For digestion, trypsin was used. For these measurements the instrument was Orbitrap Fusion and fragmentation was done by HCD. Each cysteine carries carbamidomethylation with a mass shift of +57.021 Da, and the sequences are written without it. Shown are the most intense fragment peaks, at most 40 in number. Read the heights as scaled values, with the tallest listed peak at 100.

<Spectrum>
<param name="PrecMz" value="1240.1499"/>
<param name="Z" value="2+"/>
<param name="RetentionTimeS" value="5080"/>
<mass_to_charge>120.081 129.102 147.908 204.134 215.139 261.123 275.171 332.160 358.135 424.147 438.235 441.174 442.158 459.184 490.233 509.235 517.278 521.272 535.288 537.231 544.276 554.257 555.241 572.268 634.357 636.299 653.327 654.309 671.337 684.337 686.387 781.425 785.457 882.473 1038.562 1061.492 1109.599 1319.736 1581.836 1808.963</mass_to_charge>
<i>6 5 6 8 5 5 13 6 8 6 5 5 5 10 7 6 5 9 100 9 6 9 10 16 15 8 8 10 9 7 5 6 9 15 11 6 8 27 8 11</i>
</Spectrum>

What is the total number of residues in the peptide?
25 residues long.

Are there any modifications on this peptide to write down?
Yes. On the peptide: dioxidation on M11.

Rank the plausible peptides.
GNADTIVGGIM(+31.99)VPIAGVTFVPYAGK
How sure: probable, 90%

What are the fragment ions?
{"120.081": "imm F", "129.102": "y1-H2O", "204.134": "y2", "215.139": "int. TI", "261.123": "int. PY", "275.171": "y3", "332.160": "int. PYA", "358.135": "b4", "438.235": "y4", "441.174": "b5-H2O", "442.158": "b5-NH3", "459.184": "b5", "535.288": "y5", "544.276": "a6", "554.257": "b6-H2O", "555.241": "b6-NH3", "572.268": "b6", "634.357": "y6", "653.327": "b7-H2O", "654.309": "b7-NH3", "671.337": "b7", "781.425": "y7", "882.473": "y8", "1038.562": "y10", "1061.492": "b11", "1109.599": "y11", "1319.736": "y13", "1581.836": "y15", "1808.963": "y18"}

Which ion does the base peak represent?
The annotation at m/z 535.288 is y5, which stands for the last 5 residues (PYAGK), charge 1+.

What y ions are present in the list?
y2, y3, y4, y5, y6, y7, y8, y10, y11, y13, y15 and y18.

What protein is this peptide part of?
Porin (SMUL_3013, A0AA86DZD5, Sulfurospirillum multivorans), residues 320 to 344.

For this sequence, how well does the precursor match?
The calculated m/z equals 1240.1487; accordingly, the error equals +1.0 ppm.